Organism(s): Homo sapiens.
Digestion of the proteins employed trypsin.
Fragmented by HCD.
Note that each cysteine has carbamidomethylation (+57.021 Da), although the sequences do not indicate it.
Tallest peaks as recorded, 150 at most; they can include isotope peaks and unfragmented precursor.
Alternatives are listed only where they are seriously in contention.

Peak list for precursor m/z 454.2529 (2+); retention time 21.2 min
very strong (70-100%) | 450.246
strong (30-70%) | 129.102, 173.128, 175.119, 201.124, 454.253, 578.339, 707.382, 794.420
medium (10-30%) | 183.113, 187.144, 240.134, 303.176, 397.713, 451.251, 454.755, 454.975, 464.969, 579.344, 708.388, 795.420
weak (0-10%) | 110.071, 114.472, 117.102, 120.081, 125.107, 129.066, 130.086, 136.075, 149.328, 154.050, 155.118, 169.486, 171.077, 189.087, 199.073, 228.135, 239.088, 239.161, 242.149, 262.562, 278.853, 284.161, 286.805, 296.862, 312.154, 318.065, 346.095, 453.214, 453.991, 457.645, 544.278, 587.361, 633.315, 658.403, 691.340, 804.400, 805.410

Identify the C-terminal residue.
Arginine, symbol R.

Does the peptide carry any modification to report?
Negative.

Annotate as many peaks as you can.
175.119: y1 +R
303.176: y2 +Q
450.246: y3 +F
578.339: y4 +K
707.382: y5 +E
794.420: y6 +S
397.713: y6^2
201.124: b2 +LS
183.113: b2-18
312.154: b3-18
173.128: a2
454.253: prec^2
120.081: immonium F
451.251: y3 M+1
454.755: prec^2 M+1
579.344: y4 M+1
708.388: y5 M+1
795.420: y6 M+1

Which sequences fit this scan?
1. LSEKFQR (high)

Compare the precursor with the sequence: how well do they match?
theoretical_mz=454.2534; error=-1.2 ppm.

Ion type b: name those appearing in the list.
b2.

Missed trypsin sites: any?
The number of missed sites is 1: after K4.